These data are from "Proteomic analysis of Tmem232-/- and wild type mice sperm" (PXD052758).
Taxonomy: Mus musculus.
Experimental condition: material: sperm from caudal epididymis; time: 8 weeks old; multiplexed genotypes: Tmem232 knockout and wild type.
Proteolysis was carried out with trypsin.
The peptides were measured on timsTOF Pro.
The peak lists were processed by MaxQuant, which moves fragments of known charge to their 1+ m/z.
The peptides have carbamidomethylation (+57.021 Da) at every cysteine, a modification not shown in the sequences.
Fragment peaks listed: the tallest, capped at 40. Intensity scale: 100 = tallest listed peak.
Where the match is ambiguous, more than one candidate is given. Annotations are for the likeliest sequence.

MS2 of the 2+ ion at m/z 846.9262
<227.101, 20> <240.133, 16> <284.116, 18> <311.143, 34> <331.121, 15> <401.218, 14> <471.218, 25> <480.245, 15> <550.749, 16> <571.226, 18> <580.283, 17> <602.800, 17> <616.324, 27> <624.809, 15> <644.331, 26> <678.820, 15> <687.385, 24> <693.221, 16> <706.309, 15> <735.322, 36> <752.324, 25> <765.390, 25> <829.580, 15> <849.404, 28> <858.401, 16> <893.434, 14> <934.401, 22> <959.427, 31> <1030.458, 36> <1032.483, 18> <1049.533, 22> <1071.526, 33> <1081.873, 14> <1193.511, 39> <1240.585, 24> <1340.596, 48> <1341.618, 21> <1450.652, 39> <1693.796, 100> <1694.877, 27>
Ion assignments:
b(6) 644.331
y(6) 765.390
y(9) 1049.533
y(9)-NH3 1032.483
y(7) 893.434
Candidate sequences:
* SLSENLGVQENVEFK | tentative, 60%
Observed mass: 1691.838 Da